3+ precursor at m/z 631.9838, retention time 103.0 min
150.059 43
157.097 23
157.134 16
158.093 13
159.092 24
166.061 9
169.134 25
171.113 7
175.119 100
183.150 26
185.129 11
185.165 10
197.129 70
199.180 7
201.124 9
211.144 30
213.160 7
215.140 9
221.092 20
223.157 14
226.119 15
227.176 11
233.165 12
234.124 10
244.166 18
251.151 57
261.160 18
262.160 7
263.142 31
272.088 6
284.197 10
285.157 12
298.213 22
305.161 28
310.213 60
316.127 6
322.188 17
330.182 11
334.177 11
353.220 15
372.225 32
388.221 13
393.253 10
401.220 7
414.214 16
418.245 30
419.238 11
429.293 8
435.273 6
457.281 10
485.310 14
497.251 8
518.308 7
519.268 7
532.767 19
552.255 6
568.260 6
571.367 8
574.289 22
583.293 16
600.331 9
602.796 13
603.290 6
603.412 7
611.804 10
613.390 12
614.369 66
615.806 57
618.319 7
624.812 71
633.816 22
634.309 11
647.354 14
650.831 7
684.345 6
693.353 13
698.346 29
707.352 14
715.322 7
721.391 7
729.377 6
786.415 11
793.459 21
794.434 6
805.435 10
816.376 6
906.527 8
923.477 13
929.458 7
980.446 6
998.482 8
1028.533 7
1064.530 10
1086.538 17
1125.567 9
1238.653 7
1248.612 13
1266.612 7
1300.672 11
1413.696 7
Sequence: LHYIGHSQGATTFFALM (near certain)
Chemical formula: C88H128N22O23S | Theoretical neutral mass: 1892.9243 Da | Precursor mass error: +2.8 ppm | Cleavages seen: 11 of 16 | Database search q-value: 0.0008 | Organism: Bombyx mori | Observed mass: 1892.930 Da
Annotated peaks: b12-H2O++ (624.812) | b2 (251.151) | y1 (150.059) | y2 (263.142) | b13-H2O++ (698.346) | b12++ (633.816) | b11-H2O++ (574.289) | b10++ (532.767) | y10 (1086.538) | b3 (414.214) | b11++ (583.293) | b13++ (707.352) | a2 (223.157) | b12-H2O (1248.612) | y3 (334.177) | b10 (1064.530) | b9++ (497.251) | b13 (1413.696) | b12 (1266.612)

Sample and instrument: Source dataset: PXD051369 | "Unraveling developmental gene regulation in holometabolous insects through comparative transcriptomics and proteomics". Source organism: Bombyx mori. Conditions of this sample: material: whole animal; time: egg, freshly laid (white); stage: egg. The proteins were cleaved with trypsin. Instrument = Orbitrap Exploris 480; fragmentation = HCD.